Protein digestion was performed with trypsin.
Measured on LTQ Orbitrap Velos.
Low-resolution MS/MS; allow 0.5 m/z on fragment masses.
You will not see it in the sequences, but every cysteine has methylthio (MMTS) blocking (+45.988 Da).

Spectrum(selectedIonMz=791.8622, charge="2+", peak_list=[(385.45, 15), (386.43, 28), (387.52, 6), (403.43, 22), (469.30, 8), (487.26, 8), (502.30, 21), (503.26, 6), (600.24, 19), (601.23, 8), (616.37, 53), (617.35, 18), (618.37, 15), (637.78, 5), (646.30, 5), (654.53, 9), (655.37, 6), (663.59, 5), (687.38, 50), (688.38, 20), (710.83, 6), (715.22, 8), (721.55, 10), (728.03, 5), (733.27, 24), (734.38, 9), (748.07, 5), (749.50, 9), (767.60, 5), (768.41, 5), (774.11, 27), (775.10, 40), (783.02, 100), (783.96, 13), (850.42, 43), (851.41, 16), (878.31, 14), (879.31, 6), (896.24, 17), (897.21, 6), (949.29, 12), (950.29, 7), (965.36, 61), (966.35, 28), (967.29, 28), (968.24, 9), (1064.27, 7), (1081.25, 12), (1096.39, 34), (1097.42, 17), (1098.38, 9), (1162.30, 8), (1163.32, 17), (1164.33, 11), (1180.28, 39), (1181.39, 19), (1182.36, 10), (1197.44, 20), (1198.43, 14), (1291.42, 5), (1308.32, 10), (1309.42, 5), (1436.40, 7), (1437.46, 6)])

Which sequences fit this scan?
{"AGEQTMDYANVQQK": 0.99}

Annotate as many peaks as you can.
  403.43 y3
  502.30 y4
  616.37 y5
  687.38 y6
  850.42 y7
  965.36 y8
  1096.39 y9
  1197.44 y10
  663.59 y11 2+
  728.03 y12 2+
  487.26 b5
  733.27 b7
  896.24 b8
  1081.25 b10
  1180.28 b11
  654.53 y11-H2O 2+
  469.30 b5-H2O
  600.24 b6-H2O
  715.22 b7-H2O
  878.31 b8-H2O
  949.29 b9-H2O
  1064.27 b10-NH3
  1162.30 b11-H2O
  1163.32 b11-NH3
  1291.42 b12-NH3
  783.02 prec-H2O 2+
  503.26 y4 M+1
  617.35 y5 M+1
  688.38 y6 M+1
  734.38 b7 M+1
  851.41 y7 M+1
  897.21 b8 M+1
  966.35 y8 M+1
  1097.42 y9 M+1
  1164.33 b11-NH3 M+1
  1181.39 b11 M+1
  1198.43 y10 M+1

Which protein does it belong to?
GOLD domain-containing protein (BEMITA_LOCUS10609, A0A9P0AI33), residues 136 to 149.